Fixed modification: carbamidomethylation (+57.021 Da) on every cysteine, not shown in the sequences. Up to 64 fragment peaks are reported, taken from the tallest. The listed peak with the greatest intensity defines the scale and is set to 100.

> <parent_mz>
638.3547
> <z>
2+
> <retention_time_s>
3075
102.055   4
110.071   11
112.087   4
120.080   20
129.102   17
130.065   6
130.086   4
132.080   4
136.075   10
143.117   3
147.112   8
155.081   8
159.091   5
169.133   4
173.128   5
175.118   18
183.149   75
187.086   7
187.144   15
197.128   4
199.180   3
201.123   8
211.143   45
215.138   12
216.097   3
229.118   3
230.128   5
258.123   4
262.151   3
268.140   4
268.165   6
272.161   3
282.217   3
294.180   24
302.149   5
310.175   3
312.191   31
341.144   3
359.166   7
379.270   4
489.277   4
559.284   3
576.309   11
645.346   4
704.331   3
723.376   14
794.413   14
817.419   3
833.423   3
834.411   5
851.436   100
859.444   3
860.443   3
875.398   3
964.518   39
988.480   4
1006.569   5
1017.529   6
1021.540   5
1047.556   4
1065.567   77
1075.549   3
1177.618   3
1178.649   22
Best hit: PLTIGAFSLNSR
Estimated confidence: 99%
Lower-ranked matches: n/a
Modifications: none
Formula: C57H94N16O17
Intensity explained: 76%
Bonds covered: 10 of 11
Protein: Copine-5 (CPNE5, Q9HCH3)
Species: Homo sapiens
Neutral mass: 1274.695 Da
Peaks accounted for: 112.087 [imm R-NH3], 120.080 [imm F], 173.128 [int. SL-CO], 175.118 [y1], 183.149 [a2], 187.144 [int. LT-CO], 197.128 [int. LT-H2O], 201.123 [int. SL], 211.143 [b2], 215.138 [int. LT], 262.151 [y2], 272.161 [int. TIG], 294.180 [b3-H2O], 312.191 [b3], 359.166 [y3-NH3], 489.277 [y4], 559.284 [y5-NH3], 576.309 [y5], 723.376 [y6], 794.413 [y7], 833.423 [y8-H2O], 834.411 [y8-NH3], 851.436 [y8], 964.518 [y9], 1047.556 [y10-H2O], 1065.567 [y10], 1178.649 [y11]

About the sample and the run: This one is from Homo sapiens. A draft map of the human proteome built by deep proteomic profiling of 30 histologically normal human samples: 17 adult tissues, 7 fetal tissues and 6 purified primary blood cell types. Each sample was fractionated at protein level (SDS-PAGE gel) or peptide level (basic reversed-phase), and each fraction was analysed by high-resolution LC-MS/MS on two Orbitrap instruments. The sample: clinical group: histologically normal; time: fetal; material: brain; extract: SDS-PAGE gel protein fractionation; method: gel fractionation, LTQ Orbitrap Velos; fraction: 11. Peptides were produced with trypsin as the protease. How were the ions fragmented? By HCD.